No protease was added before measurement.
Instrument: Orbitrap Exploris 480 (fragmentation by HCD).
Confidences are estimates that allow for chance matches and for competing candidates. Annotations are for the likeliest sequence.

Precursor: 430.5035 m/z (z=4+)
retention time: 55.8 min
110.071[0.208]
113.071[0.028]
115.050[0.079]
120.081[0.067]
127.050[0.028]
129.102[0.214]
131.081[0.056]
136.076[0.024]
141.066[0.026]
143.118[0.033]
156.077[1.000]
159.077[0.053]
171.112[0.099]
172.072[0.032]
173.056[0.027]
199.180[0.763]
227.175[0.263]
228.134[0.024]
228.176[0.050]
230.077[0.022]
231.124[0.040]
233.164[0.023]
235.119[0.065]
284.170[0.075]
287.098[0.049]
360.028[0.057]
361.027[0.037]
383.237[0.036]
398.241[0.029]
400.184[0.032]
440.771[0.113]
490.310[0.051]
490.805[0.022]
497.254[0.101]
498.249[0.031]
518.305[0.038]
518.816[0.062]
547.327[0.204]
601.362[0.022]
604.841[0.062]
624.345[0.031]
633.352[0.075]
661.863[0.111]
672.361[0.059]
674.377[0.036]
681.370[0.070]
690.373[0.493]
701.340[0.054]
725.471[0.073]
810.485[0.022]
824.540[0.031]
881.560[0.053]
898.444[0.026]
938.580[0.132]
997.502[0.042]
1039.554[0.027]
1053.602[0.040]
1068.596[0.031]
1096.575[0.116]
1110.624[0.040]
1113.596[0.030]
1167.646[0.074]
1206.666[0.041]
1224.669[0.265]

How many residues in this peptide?
The peptide has 17 residues.

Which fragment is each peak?
y1 156.077, a2 199.180, y14++ 690.373, b2 227.175, imm. H 110.071, y10++ 547.327, y7++ 440.771, y13++ 661.863, int(IG) 171.112, int(GG) 115.050, y12++ 633.352, y2 284.170, y14-H2O++ 681.370, y9++ 518.816, y11++ 604.841, y8++ 490.310, int(GGGD) 287.098, y3 383.237, int(IG-CO) 143.118, int(GGG) 172.072, y12-H2O++ 624.345, int(GD) 173.056, int(IGG) 228.134, int(GGD) 230.077

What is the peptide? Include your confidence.
LIIGGGDGGVLREVVKH, very strong, 99%

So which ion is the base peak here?
m/z: 156.077 | Ion: y1 | Description: the last residue (H), charge 1+

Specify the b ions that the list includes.
b2.

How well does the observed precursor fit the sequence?
From the calculated m/z, 430.5033, an error of +0.6 ppm follows.